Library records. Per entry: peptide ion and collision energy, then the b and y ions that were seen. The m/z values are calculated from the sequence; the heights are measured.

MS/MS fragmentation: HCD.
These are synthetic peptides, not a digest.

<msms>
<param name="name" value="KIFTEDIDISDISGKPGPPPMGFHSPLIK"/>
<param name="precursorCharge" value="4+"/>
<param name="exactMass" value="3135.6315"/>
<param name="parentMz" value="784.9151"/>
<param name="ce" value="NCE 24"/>
<mz_array>737.897 873.972 962.483 1031.543 1277.626 830.456 147.113 988.027 688.031 1075.567 764.068 620.678 908.970 997.516 930.514 481.745 660.860 1003.519 695.859 581.803 734.372 847.456 1223.661 689.371 659.021 898.515 389.255 965.825 242.186 557.366 619.345</mz_array>
<intensity_array>100 96 75 71 45 38 33 32 31 29 26 25 24 24 24 23 21 21 20 17 17 17 17 17 16 15 15 15 15 14 13</intensity_array>
<annotation>"y14^2+" "y17^2+" "b8" "y20^2+" "b11" "y16^2+" "y1" "y19^2+" "y20^3+" "b9" "y22^3+" "y18^3+" "b17^2+" "b28^3+" "y18^2+" "b8^2+" "y12^2+" "y28^3+" "b12^2+" "b10^2+" "b6" "b7" "y11" "y13^2+" "y19^3+" "y8" "b3" "y27^3+" "b2" "y5" "b5"</annotation>
</msms>

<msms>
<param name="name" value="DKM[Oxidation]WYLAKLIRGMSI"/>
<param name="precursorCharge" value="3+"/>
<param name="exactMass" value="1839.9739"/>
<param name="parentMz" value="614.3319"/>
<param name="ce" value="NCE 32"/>
<mz_array>789.465 132.102 799.433 676.381 244.129 988.597 725.916 917.560 459.284 219.134 563.297 740.307 1101.681 632.876 746.411 494.802 924.428 551.344 853.391 583.307 427.199</mz_array>
<intensity_array>100 86 72 71 49 43 39 34 33 31 21 20 14 14 13 12 10 9 8 8 5</intensity_array>
<annotation>"y7" "y1" "y13^2+" "y6" "b2" "y9" "y12^2+" "y8" "y8^2+" "y2" "y5" "b5" "y10" "y11^2+" "b12^2+" "y9^2+" "b7" "y10^2+" "b6" "b9^2+" "b6^2+"</annotation>
</msms>

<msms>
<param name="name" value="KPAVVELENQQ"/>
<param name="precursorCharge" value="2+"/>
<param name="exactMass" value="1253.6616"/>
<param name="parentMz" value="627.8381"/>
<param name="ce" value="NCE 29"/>
<mz_array>147.076 866.498 737.456 495.329 396.261 624.372 980.541 1108.600 554.803 275.135 490.774 389.178 226.155 297.192 433.753 631.305 518.221 859.416 369.231 760.347</mz_array>
<intensity_array>100 78 67 51 48 46 44 43 29 22 20 19 11 10 7 5 5 4 3 3</intensity_array>
<annotation>"y1" "b8" "b7" "b5" "b4" "b6" "b9" "b10" "b10^2+" "y2" "b9^2+" "y3" "b2" "b3" "b8^2+" "y5" "y4" "y7" "b7^2+" "y6"</annotation>
</msms>

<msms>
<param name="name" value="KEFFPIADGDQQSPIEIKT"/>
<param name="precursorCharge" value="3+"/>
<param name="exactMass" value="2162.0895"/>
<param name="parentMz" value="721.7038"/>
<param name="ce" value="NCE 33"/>
<mz_array>248.160 552.282 700.424 787.456 762.419 361.245 405.213 490.287 258.145 350.716 833.456 649.334 1120.531 325.171 948.483 915.515 120.066 603.371 394.232 1248.589 522.290 688.828 1005.504 732.344 417.231 624.798 1043.573 381.713 1330.649 1215.622 474.745 560.769 1463.680 1158.600 1376.648 1401.686 780.870 503.256</mz_array>
<intensity_array>100 63 32 27 25 23 21 19 18 17 13 11 9 8 8 7 7 5 4 3 3 2 2 2 2 2 2 1 1 1 1 1 1 1 1 1 1 1</intensity_array>
<annotation>"y2" "b4" "y6" "y7" "b6" "y3" "b3" "y4" "b2" "y6^2+" "b7" "b5" "b10" "b5^2+" "b8" "y8" "y1" "y5" "y7^2+" "b11" "y9^2+" "b12^2+" "b9" "b13^2+" "b7^2+" "b11^2+" "y9" "b6^2+" "y12" "y11" "b8^2+" "b10^2+" "b13" "y10" "b12" "y13" "b14^2+" "b9^2+"</annotation>
</msms>

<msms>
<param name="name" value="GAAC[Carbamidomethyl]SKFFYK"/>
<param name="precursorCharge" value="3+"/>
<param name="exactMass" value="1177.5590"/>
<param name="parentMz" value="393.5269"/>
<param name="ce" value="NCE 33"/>
<mz_array>147.113 310.176 490.239 819.440 129.066 604.313 457.245 525.758 732.408 410.224 979.471 366.708 200.103 561.276</mz_array>
<intensity_array>100 72 61 54 51 48 45 28 17 7 7 4 4 2</intensity_array>
<annotation>"y1" "y2" "y7^2+" "y6" "b2" "y4" "y3" "y8^2+" "y5" "y6^2+" "y7" "y5^2+" "b3" "y9^2+"</annotation>
</msms>

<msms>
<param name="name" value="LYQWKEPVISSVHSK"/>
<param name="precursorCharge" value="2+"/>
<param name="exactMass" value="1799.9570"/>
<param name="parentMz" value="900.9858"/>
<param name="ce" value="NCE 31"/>
<mz_array>953.541 405.213 1082.584 848.430 1210.679 371.204 1396.758 644.336 591.293 277.155 856.489 762.912 757.420 698.883 234.145 1430.768 844.444 784.417 827.933 470.272 605.843 557.304 1157.635 719.388 1044.551 147.113</mz_array>
<intensity_array>100 68 53 41 37 34 29 25 22 20 12 12 11 11 11 10 10 8 8 7 6 6 6 5 5 3</intensity_array>
<annotation>"y9" "b3" "y10" "b6" "y11" "y3" "y12" "y6" "b4" "b2" "y8" "y13^2+" "y7" "y12^2+" "y2" "b12" "y14^2+" "b13^2+" "b14^2+" "y4" "y11^2+" "y5" "b9" "b5" "b8" "y1"</annotation>
</msms>

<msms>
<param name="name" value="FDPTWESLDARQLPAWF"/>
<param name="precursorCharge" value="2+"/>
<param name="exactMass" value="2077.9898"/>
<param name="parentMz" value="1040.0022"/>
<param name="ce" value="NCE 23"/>
<mz_array>520.255 957.463 908.954 1559.749 864.423 352.166 1303.679 1103.563 1432.722 776.325 780.378 647.282 1216.647 988.536 917.499 976.441 1727.839 1318.606 633.340 863.357 1091.468 461.203 1446.665</mz_array>
<intensity_array>100 50 49 46 23 22 13 13 12 9 7 6 6 6 5 5 4 4 4 4 4 4 4</intensity_array>
<annotation>"y4" "b16^2+" "y15^2+" "b13" "b15^2+" "y2" "y11" "y9" "y12" "b6" "b13^2+" "b5" "y10" "y8" "y7" "b8" "b15" "b11" "y5" "b7" "b9" "b4" "b12"</annotation>
</msms>

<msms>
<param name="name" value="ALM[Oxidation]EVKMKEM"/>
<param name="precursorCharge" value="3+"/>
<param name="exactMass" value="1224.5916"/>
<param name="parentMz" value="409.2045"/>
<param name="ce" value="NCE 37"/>
<mz_array>150.058 407.196 666.331 538.236 765.400 185.128 894.442 521.242 383.204 279.101 447.725 333.669 1041.478 332.164</mz_array>
<intensity_array>100 75 62 45 32 29 16 14 11 7 4 4 4 4</intensity_array>
<annotation>"y1" "y3" "y5" "y4" "y6" "b2" "y7" "y8^2+" "y6^2+" "y2" "y7^2+" "y5^2+" "y8" "b3"</annotation>
</msms>